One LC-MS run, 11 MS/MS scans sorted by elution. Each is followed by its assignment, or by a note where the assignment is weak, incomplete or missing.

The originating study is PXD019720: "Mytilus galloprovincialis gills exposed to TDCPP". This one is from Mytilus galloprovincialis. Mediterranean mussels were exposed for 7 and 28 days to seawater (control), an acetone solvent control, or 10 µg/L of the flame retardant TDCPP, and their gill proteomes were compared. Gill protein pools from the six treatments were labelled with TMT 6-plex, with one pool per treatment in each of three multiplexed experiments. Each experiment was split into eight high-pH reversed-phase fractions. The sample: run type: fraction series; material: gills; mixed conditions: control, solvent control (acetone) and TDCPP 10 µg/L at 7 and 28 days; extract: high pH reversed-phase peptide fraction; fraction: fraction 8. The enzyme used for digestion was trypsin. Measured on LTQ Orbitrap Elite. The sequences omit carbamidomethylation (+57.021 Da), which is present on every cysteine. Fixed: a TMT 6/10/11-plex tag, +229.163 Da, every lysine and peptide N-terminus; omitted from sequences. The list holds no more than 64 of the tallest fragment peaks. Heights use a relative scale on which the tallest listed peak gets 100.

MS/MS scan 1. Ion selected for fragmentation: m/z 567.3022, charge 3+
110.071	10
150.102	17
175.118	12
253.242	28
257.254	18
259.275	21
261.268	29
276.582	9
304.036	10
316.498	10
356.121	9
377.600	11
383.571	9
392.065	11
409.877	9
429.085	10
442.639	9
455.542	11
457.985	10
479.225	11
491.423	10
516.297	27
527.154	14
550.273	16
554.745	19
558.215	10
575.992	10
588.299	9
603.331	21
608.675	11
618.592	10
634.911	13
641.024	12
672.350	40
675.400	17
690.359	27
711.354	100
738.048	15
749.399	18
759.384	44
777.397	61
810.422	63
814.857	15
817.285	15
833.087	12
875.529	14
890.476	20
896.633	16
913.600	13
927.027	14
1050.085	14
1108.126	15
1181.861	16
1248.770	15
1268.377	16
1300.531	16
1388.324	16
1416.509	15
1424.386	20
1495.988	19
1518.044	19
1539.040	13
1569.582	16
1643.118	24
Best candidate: AGSASSSLVGSPAHSR 90%
Mods: only the fixed ones | Calculated mass: 1698.8852 Da | Intensity explained: 39%
Marked peaks: 711.354: y(7), 810.422: y(8), 777.397: b(7), 759.384: b(7)-H2O, 672.350: b(6)-H2O, 516.297: b(4), 690.359: b(6), 603.331: b(5), 890.476: b(8), 749.399: a(7), 550.273: y(5)-NH3, 175.118: y(1), 110.071: H immonium

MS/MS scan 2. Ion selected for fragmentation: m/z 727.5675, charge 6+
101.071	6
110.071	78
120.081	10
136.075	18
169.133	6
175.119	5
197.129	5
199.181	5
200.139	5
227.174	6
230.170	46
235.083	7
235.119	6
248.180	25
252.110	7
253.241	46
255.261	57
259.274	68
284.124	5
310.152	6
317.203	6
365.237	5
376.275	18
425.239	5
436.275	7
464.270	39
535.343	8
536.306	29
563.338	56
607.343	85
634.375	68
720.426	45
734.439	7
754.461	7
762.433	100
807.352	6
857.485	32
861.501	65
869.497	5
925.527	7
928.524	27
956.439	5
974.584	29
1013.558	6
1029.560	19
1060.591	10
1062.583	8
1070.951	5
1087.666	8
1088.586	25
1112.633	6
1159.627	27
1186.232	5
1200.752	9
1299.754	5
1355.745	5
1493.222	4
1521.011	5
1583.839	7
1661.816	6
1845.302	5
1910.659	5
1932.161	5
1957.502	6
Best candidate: SFVAQVIILNHPGEIKNGYAPVLDCHTAHIACK 99%
Mods: only the fixed ones | Calculated mass: 4359.3593 Da | Intensity explained: 69%
Marked peaks: 762.433: b(5), 607.343: y(3), 110.071: H immonium, 634.375: b(4), 861.501: b(6), 563.338: b(3), 230.170: tag ion, 720.426: y(4), 464.270: b(2), 857.485: y(5), 974.584: b(7), 536.306: y(2), 928.524: y(6), 1029.560: y(7), 136.075: Y immonium, 376.275: y(1), 120.081: F immonium, 1200.752: b(9), 535.343: a(3), 1087.666: b(8), 436.275: a(2), 734.439: a(5), 252.110: int. NH, 754.461: int. PGEIK, 169.133: int. PV-CO, 310.152: int. HTA, 317.203: b(1), 235.119: int. HP, 101.071: Q immonium, 227.174: int. II, 199.181: int. II-CO, 197.129: int. PV, 425.239: int. PVLD, 284.124: int. PGE

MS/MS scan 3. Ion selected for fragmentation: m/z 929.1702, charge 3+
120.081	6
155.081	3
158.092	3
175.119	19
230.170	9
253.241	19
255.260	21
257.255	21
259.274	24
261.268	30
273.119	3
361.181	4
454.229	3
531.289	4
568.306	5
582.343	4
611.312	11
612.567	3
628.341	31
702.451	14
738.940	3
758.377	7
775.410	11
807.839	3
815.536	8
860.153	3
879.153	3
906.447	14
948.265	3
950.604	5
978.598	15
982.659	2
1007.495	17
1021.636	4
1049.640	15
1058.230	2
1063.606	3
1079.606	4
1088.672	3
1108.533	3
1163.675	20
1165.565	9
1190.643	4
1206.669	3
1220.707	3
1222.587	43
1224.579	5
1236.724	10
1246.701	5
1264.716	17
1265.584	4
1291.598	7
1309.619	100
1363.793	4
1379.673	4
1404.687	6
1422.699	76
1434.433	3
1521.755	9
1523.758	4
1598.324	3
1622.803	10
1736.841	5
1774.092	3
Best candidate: KDLYANTVLSGGTTMFPGIADR 99%
Mods: only the fixed ones | Calculated mass: 2784.4886 Da | Intensity explained: 74%
Marked peaks: 1309.619: y(13), 1422.699: y(14), 1222.587: y(12), 628.341: y(6), 1163.675: b(6), 175.119: y(1), 1007.495: y(9), 1264.716: b(7), 978.598: b(4), 1049.640: b(5), 702.451: b(2), 906.447: y(8), 775.410: y(7), 611.312: y(6)-NH3, 1622.803: y(16), 1236.724: a(7), 1521.755: y(15), 1165.565: y(11), 230.170: tag ion, 815.536: b(3), 1291.598: y(13)-H2O, 758.377: y(7)-NH3, 1404.687: y(14)-H2O, 120.081: F immonium, 1736.841: y(17), 1246.701: b(7)-H2O, 950.604: a(4), 582.343: b(6)^2+, 1021.636: a(5), 1363.793: b(8), 531.289: y(5), 361.181: y(3), 738.940: b(9)^2+, 454.229: int. PGIAD, 155.081: int. PG, 158.092: y(1)-NH3, 273.119: y(2)-NH3, 1108.533: y(10)

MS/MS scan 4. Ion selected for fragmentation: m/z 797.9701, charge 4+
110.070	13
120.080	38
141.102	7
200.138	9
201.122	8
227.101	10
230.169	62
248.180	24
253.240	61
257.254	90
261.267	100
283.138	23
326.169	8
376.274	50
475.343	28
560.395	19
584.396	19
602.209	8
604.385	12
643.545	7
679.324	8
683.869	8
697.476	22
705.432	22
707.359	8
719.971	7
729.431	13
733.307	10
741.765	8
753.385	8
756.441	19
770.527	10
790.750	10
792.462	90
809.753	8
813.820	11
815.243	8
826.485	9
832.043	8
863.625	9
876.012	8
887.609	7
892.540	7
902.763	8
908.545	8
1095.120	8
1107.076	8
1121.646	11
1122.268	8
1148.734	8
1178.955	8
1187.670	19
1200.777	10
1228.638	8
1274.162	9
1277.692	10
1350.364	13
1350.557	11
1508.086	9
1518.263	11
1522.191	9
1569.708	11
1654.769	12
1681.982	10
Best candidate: VETGIIKPGMVVTFAPANISTEVK 90%
Mods: only the fixed ones | Calculated mass: 3187.8499 Da | Intensity explained: 32%
Marked peaks: 792.462: y(5), 230.169: tag ion, 376.274: y(1), 120.080: F immonium, 475.343: y(2), 283.138: int. PAN, 705.432: y(4), 1187.670: y(9), 729.431: b(5), 604.385: y(3), 892.540: b(13)^2+

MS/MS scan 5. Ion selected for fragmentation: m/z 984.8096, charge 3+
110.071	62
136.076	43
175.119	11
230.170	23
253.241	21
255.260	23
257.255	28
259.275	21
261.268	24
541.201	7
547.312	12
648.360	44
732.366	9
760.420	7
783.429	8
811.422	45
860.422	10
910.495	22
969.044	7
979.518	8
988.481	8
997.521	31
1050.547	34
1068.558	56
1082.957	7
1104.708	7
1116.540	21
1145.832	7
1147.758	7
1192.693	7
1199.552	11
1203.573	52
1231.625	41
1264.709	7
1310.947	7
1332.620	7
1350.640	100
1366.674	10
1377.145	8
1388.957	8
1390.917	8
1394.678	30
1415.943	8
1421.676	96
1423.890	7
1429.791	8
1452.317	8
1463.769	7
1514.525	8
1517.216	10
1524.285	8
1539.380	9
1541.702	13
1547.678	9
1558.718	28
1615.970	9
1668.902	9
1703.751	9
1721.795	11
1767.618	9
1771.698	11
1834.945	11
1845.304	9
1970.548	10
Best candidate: SVMTYVSAYYHAFSGAQQAETAANR 99%
Mods: only the fixed ones | Calculated mass: 2951.4075 Da | Intensity explained: 65%
Marked peaks: 1350.640: y(13), 1421.676: y(14), 110.071: H immonium, 1068.558: b(8), 1203.573: y(12), 811.422: b(5), 648.360: b(4), 136.076: Y immonium, 1231.625: b(9), 1050.547: b(8)-H2O, 997.521: b(7), 1394.678: b(10), 230.170: tag ion, 910.495: b(6), 1116.540: y(11), 1541.702: y(15)-NH3, 547.312: b(3), 175.119: y(1), 1721.795: y(16), 860.422: y(8), 732.366: y(7), 783.429: a(5), 988.481: y(9), 979.518: b(7)-H2O

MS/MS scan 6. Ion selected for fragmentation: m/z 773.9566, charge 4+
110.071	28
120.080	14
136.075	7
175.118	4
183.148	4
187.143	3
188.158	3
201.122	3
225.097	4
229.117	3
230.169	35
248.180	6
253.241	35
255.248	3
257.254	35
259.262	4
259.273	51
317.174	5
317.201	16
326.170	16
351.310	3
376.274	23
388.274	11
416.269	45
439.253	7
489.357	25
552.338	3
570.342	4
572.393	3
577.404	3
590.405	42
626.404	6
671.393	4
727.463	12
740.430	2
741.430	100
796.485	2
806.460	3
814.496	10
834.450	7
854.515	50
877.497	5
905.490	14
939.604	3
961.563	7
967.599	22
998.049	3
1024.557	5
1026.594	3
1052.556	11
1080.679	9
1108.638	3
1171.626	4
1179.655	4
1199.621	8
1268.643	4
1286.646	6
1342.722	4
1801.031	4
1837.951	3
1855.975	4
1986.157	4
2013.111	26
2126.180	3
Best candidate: SVPIDLLLPDKTYAFFSHTIK 99%
Mods: only the fixed ones | Calculated mass: 3091.7930 Da | Intensity explained: 72%
Marked peaks: 741.430: b(5), 854.515: b(6), 416.269: b(2), 590.405: y(3), 230.169: tag ion, 110.071: H immonium, 2013.111: y(13), 489.357: y(2), 376.274: y(1), 967.599: b(7), 326.170: int. PID, 317.201: b(1), 120.080: F immonium, 905.490: int. PDKTYA, 727.463: y(4), 388.274: a(2), 814.496: y(5), 1080.679: b(8), 136.075: Y immonium, 439.253: int. PIDL, 961.563: y(6), 834.450: int. PDKTY, 626.404: b(4), 1801.031: y(11), 671.393: int. PDKT, 570.342: int. PDK, 225.097: int. SH, 1342.722: y(9), 939.604: a(7), 2126.180: y(14), 572.393: y(3)-H2O, 229.117: int. ID, 552.338: int. PIDLL, 201.122: int. ID-CO, 1108.638: y(7), 998.049: y(13)-H2O^2+, 796.485: y(5)-H2O

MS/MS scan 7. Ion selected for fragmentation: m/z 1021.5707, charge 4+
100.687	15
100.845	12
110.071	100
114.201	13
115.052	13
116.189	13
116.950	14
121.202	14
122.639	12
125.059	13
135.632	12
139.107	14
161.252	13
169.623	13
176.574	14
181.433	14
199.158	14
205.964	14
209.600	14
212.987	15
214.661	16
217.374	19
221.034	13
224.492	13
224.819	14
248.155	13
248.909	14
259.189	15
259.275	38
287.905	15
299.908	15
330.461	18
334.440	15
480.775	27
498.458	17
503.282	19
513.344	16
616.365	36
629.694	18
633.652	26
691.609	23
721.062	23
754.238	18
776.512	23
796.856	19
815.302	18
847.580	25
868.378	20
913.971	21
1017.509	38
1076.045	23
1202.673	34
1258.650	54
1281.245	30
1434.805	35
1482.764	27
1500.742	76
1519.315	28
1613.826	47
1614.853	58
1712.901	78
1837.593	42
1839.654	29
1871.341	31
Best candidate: CIIPNELKQPGLIDAHLVLNQLQCNGVLEGIR 60%; other 40%
Marked peaks: 110.071: H immonium, 1712.901: y(15), 1500.742: y(13), 1258.650: y(11), 1613.826: y(14), 1017.509: y(9), 616.365: b(3), 503.282: b(2)

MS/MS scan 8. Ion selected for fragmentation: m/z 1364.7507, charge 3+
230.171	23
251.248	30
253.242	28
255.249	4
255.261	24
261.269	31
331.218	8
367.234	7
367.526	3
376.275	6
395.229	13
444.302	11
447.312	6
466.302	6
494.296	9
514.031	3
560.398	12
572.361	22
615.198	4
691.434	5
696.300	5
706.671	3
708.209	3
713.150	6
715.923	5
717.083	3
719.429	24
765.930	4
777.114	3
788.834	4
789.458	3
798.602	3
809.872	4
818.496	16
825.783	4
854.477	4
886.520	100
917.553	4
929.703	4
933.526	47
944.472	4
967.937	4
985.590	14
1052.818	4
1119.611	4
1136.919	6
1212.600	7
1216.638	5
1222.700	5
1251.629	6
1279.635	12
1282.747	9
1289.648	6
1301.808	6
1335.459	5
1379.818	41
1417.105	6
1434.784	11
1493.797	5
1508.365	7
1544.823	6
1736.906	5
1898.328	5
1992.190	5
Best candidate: TIQFVDWCPTGFKVGINYQPPTVVPGGDLAK 99%
Mods: only the fixed ones | Calculated mass: 4091.2163 Da | Intensity explained: 55%
Marked peaks: 886.520: y(7), 933.526: b(6), 1379.818: y(12), 719.429: b(4), 230.171: tag ion, 572.361: b(3), 818.496: b(5), 985.590: y(8), 395.229: int. PPTV, 1279.635: b(8), 560.398: y(3), 444.302: b(2), 494.296: int. PPTVV, 1282.747: y(11), 331.218: b(1), 376.275: y(1), 447.312: y(2), 691.434: a(4), 1119.611: b(7)

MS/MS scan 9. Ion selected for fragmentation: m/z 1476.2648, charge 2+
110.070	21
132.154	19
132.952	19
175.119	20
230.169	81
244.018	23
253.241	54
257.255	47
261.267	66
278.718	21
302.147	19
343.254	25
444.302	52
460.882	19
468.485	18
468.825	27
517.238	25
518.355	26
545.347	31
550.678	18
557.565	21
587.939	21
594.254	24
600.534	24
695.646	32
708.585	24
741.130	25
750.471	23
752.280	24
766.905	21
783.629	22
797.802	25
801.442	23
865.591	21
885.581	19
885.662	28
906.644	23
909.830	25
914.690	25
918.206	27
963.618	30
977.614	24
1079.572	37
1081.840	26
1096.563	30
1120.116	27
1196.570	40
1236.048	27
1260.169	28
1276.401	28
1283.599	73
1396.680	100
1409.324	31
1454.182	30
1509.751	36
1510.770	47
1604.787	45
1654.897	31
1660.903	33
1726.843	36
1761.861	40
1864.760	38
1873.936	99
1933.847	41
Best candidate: LTTPTYGDLNHLISATMSGVTTCLR 90%
Mods: only the fixed ones | Calculated mass: 2950.5095 Da | Intensity explained: 28%
Marked peaks: 1396.680: y(13), 1873.936: y(17), 230.169: tag ion, 1283.599: y(12), 444.302: b(2), 1196.570: y(11), 1509.751: y(14), 545.347: b(3), 343.254: b(1), 110.070: H immonium, 175.119: y(1)

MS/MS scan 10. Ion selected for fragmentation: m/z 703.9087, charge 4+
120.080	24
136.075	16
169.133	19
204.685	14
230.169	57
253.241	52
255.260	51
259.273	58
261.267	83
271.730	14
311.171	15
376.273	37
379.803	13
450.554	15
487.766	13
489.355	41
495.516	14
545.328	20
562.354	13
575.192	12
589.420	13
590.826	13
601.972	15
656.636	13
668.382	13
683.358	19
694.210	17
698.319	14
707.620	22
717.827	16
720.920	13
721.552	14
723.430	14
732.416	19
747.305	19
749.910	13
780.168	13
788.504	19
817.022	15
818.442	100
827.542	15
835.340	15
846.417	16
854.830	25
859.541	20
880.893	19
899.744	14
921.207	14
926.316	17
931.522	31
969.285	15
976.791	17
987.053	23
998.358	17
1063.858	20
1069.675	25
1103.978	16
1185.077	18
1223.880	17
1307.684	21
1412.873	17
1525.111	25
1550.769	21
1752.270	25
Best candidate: AMICIITNPVNSTVPIAAEVLK 90%
Mods: only the fixed ones | Calculated mass: 2811.6008 Da | Intensity explained: 25%
Marked peaks: 818.442: b(5), 230.169: tag ion, 489.355: y(2), 376.273: y(1), 931.522: b(6), 1069.675: y(8), 859.541: y(6), 545.328: b(3), 788.504: y(5), 311.171: int. NPV

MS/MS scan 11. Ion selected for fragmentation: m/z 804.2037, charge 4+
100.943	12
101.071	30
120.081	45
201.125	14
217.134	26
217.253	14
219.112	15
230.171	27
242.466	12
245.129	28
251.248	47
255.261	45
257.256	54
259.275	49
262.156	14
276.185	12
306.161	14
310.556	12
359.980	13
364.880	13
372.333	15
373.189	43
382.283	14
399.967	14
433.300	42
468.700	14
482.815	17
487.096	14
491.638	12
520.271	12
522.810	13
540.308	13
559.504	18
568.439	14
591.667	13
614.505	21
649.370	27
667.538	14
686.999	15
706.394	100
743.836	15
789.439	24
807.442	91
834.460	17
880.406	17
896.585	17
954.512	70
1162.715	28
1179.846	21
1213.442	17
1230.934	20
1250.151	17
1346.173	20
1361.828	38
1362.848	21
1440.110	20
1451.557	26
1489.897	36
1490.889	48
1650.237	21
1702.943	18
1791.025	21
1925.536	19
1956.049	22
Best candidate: KIQWFLSQPFQVAEVFTGSEGK 90%
Mods: only the fixed ones | Calculated mass: 3212.7843 Da | Intensity explained: 39%
Marked peaks: 706.394: y(5), 807.442: y(6), 954.512: y(7), 1490.889: b(8) M+1, 120.081: F immonium, 373.189: int. QPF, 433.300: y(2), 1361.828: b(7), 1489.897: b(8), 101.071: Q immonium, 649.370: y(4), 230.171: tag ion, 789.439: y(6)-H2O